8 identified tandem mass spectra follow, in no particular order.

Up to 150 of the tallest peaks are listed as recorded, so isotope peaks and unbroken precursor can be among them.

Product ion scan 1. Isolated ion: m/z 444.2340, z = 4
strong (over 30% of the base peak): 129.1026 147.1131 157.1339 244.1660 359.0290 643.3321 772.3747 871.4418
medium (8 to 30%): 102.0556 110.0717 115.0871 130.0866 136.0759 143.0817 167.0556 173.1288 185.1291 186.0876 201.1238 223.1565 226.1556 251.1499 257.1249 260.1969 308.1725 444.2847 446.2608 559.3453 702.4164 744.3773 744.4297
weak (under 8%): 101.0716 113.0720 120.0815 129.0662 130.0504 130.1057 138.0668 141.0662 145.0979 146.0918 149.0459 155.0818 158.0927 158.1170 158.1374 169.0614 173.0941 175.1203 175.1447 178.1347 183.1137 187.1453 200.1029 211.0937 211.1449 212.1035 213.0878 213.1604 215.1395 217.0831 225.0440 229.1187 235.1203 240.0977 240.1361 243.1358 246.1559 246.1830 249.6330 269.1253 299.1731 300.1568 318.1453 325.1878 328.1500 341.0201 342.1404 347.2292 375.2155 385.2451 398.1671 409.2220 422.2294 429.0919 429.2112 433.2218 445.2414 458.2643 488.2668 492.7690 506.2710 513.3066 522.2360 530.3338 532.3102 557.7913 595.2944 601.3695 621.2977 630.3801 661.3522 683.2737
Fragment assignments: y1 +K = 147.1131 | y2 +V = 246.1830 | y3 +T = 347.2292 | y5 +GQ = 532.3102 | y6 +E = 661.3522 | b2 +HI = 251.1499 | b3 +G = 308.1725 | b4 +T = 409.2220 | b5 +P = 506.2710 | b6 +H = 643.3321 | b7 +E = 772.3747 | b8 +V = 871.4418 | b9 2+ +L = 492.7690 | y1-H2O = 129.1026 | y1-NH3 = 130.0866 | y4-NH3 = 458.2643 | y10-NH3 2+ = 557.7913 | b5-H2O = 488.2668 | a2 = 223.1565 | a7 = 744.3773 | Q immonium = 101.0716 | E immonium = 102.0556 | H immonium = 110.0717 | y1-H2O isotope = 130.1057
Rank 1: HIGTPHEVLEEGQTVK
Chance of being right: 99%
Mods: none; Cleavages seen: 13 of 15; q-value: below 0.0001

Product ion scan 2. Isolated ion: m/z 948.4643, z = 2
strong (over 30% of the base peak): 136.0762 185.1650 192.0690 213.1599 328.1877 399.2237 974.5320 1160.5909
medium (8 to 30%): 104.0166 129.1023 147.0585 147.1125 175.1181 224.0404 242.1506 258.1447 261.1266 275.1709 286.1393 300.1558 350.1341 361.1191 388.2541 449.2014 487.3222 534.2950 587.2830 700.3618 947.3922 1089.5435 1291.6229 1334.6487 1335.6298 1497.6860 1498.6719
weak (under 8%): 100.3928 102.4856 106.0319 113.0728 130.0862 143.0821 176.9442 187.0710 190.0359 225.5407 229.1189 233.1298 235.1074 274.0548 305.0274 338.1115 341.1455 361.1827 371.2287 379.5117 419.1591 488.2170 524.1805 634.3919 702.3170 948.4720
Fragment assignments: y1 +K = 147.1125 | y2 +Q = 275.1709 | y3 +I = 388.2541 | y4 +V = 487.3222 | y5 +F = 634.3919 | y8 +PEN = 974.5320 | y9 +D = 1089.5435 | y10 +A = 1160.5909 | y11 +C[+71.0371] = 1334.6487 | y12 +Y = 1497.6860 | b2 +VI = 213.1599 | b3 +D = 328.1877 | b4 +A = 399.2237 | y1-H2O = 129.1023 | y1-NH3 = 130.0862 | y2-NH3 = 258.1447 | y3-NH3 = 371.2287 | a2 = 185.1650 | int DA = 187.0710 | int ID = 229.1189 | int AY = 235.1074 | int IQ = 242.1506 | int IDA = 300.1558 | int PEN = 341.1455 | int DAY = 350.1341 | int C[+71.0371]AD = 361.1191 | int PENF = 488.2170 | int DAYC[+71.0371] = 524.1805 | int PENFV = 587.2830 | int PENFVI = 700.3618 | Y immonium = 136.0762
Rank 1: VIDAYC[+71.0371]ADPENFVIQK
Chance of being right: 90%

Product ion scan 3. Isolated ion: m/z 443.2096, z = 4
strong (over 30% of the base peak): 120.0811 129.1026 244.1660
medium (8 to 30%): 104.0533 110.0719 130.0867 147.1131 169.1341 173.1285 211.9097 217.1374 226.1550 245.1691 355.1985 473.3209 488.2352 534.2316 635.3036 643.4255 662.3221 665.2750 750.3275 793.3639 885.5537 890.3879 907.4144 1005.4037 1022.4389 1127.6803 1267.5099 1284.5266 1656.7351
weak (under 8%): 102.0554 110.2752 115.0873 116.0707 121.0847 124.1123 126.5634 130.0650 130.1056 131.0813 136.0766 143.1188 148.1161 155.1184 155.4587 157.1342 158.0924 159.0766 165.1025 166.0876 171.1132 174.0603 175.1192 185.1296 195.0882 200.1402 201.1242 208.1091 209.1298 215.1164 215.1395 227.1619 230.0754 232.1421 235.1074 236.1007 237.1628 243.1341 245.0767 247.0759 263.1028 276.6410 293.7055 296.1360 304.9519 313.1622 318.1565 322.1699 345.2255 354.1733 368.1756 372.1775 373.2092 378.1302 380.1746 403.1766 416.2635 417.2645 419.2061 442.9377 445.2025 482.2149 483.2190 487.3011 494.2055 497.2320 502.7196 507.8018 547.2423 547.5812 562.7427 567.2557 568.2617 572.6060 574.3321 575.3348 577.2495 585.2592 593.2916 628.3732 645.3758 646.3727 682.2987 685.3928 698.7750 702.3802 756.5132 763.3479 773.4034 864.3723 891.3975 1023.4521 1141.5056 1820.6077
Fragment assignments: y1 +K = 147.1131 | y2 +P = 244.1660 | y3 +E = 373.2092 | y4 +D = 488.2352 | y5 +F = 635.3036 | y5 2+ = 318.1565 | y6 +D = 750.3275 | y7 +N = 864.3723 | y12 2+ = 763.3479 | y13 +M = 1656.7351 | b9 2+ = 568.2617 | y1-H2O = 129.1026 | y1-NH3 = 130.0867 | y2-H2O = 226.1550 | y3-H2O = 355.1985 | a2 = 217.1374 | int DFD = 378.1302 | int MDR = 403.1766 | int DRF = 419.2061 | int DRFD = 534.2316 | E immonium = 102.0554 | M immonium = 104.0533 | F immonium = 120.0811 | F immonium isotope = 121.0847 | y1-H2O isotope = 130.1056 | y1 isotope = 148.1161 | y2 isotope = 245.1691
Rank 1: IMDRFDKNDFDEPK
Chance of being right: 99%
Mods: none; Cleavages seen: 9 of 13; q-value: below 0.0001

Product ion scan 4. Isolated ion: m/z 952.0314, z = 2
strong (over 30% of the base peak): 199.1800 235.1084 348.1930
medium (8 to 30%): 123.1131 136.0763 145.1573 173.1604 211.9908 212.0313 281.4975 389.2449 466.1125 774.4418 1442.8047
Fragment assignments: y3 +IEK = 389.2449 | y7 = 774.4418 | y13 = 1442.8047 | b2 +YA = 235.1084 | b3 +L = 348.1930 | Y immonium = 136.0763
Rank 1: YALIANELQLGQSIIEK
Chance of being right: 90%
Mods: none; Cleavages seen: 5 of 16; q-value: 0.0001

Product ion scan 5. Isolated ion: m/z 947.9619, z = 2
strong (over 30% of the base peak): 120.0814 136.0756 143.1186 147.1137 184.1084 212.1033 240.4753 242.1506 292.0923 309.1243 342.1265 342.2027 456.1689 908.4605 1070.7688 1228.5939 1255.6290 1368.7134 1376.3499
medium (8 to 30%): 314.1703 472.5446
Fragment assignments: y1 +K = 147.1137 | y8 = 908.4605 | y11 +SLF = 1255.6290 | y12 +L = 1368.7134 | b2 +NP = 212.1033 | b4 +DE = 456.1689 | b3-H2O = 309.1243 | a2 = 184.1084 | int EAL = 314.1703 | int PDE = 342.1265 | F immonium = 120.0814
Rank 1: NPDEALSLFGNQDSFLK
Chance of being right: 90%
Mods: none; Cleavages seen: 6 of 16; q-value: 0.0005

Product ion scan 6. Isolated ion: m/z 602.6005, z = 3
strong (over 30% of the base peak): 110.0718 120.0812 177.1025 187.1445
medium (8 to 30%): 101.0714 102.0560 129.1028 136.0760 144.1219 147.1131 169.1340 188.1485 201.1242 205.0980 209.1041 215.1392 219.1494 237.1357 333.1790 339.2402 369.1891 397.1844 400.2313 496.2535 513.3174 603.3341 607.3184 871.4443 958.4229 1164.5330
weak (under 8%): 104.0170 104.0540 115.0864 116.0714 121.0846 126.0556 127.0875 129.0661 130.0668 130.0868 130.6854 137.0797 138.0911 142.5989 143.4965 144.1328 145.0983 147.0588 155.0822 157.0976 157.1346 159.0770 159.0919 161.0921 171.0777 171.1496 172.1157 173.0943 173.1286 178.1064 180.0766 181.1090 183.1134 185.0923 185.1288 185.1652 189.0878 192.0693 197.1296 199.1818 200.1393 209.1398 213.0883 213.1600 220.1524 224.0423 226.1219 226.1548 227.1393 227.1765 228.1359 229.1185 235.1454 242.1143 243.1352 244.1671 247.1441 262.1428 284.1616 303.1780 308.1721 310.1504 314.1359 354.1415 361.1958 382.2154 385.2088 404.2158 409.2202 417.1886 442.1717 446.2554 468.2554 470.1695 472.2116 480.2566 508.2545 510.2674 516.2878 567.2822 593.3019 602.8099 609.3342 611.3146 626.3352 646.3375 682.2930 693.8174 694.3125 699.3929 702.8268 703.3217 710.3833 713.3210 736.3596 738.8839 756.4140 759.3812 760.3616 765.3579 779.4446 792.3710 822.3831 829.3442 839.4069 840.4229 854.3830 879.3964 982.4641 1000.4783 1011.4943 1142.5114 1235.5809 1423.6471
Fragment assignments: y1 +K = 147.1131 | y2 +D = 262.1428 | y3 +A = 333.1790 | y4 +A = 404.2158 | y5 +Y = 567.2822 | y7 +M[Oxidation]D = 829.3442 | b2 +VF = 247.1441 | y1-H2O = 129.1028 | y1-NH3 = 130.0868 | b6-H2O = 713.3210 | a2 = 219.1494 | int TDH = 354.1415 | M immonium = 104.0540 | H immonium = 110.0718 | F immonium = 120.0812 | Y immonium = 136.0760 | F immonium isotope = 121.0846 | Y immonium isotope = 137.0797 | a2 isotope = 220.1524
Rank 1: VFTDHMFVM[Oxidation]DYAADK
Chance of being right: 95%
Mods: oxidation on M9; Cleavages seen: 7 of 14; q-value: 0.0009

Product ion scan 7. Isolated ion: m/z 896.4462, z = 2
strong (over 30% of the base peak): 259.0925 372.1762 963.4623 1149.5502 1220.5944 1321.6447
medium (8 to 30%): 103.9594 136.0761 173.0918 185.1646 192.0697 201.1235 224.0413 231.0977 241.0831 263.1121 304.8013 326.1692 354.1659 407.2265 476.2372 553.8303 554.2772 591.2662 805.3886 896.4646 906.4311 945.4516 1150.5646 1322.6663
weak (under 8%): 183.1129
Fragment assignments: y4 = 476.2372 | y5 +D = 591.2662 | y7 +TL = 805.3886 | y8 +T = 906.4311 | y9 +G = 963.4623 | y11 +SV = 1149.5502 | y12 +A = 1220.5944 | y13 +T = 1321.6447 | b2 +EE = 259.0925 | b3 +L = 372.1762 | y9-H2O = 945.4516 | b2-H2O = 241.0831 | b3-H2O = 354.1659 | b5-H2O = 554.2772 | a2 = 231.0977 | int TA = 173.0918 | int VT-H2O = 183.1129 | int VT = 201.1235
Rank 1: EELVTASVGTTLDEAEK
Chance of being right: 99%
Mods: none; Cleavages seen: 10 of 16; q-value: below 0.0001

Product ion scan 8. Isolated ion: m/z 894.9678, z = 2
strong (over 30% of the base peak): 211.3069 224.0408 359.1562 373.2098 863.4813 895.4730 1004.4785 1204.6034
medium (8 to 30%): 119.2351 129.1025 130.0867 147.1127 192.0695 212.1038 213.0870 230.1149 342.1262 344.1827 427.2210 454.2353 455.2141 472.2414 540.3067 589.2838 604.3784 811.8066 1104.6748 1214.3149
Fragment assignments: y1 +K = 147.1127 | y3 +PE = 373.2098 | y5 +TD = 589.2838 | y10 = 1004.4785 | y12 +SI = 1204.6034 | b2 +QT = 230.1149 | b3 +E = 359.1562 | b4 +L = 472.2414 | y1-H2O = 129.1025 | y1-NH3 = 130.0867 | b2-H2O = 212.1038 | b2-NH3 = 213.0870 | b3-NH3 = 342.1262 | b4-H2O = 454.2353 | b4-NH3 = 455.2141 | int TEL = 344.1827 | int ITDP = 427.2210
Rank 1: QTELISIGSGTITDPEK
Chance of being right: 99%
Mods: none; Cleavages seen: 8 of 16; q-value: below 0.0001

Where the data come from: This sample is of Bacillus subtilis subsp. subtilis str. 168 origin. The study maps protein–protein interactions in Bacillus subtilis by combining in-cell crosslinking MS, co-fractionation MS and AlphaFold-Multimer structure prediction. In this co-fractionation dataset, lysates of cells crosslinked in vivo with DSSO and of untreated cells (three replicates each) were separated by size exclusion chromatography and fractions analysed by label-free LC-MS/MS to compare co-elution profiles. Protease for the digest: trypsin. Spectra from Q Exactive.